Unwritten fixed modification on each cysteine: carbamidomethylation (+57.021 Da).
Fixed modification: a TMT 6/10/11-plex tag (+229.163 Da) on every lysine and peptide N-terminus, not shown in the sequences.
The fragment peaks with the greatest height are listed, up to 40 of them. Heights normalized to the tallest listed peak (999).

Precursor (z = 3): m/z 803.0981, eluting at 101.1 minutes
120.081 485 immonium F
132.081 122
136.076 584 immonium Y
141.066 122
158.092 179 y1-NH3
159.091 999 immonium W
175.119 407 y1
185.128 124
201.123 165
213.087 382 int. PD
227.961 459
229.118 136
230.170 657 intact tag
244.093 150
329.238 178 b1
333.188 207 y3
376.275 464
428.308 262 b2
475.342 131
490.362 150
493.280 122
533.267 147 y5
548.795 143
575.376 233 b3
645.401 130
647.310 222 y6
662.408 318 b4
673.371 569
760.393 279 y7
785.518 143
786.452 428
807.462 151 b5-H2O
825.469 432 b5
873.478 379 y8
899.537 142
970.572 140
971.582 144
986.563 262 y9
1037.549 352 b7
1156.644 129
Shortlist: {"VVFSYPDPTWLLLNAEGTR": "very high"}
PTMs: only the fixed ones
Molecular formula: C110[13C]4H172N25[15N]O31
Precursor mass error: -2.6 ppm
Matched intensity: 63%
Bond coverage: 13 of 18
Protein match: 1-Acylglycerol-3-phosphate O-acyltransferase 3, isoform E (Agpat3, D5AEK7)
Order not shown by the fragments: P6-D7, P8-W10, A15-E16, G17-T18

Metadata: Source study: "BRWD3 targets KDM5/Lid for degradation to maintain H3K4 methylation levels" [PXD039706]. Sample from Drosophila melanogaster. Recorded for this sample: material: embryos; time: 18-24 h after egg laying; extract: anti-HA immunoprecipitation; mixed conditions: BRWD3-HA IP and Oregon-R control IP, 3 replicates each. Cleavage enzyme: trypsin. Fragmentation was carried out by HCD, with Orbitrap Fusion as the instrument.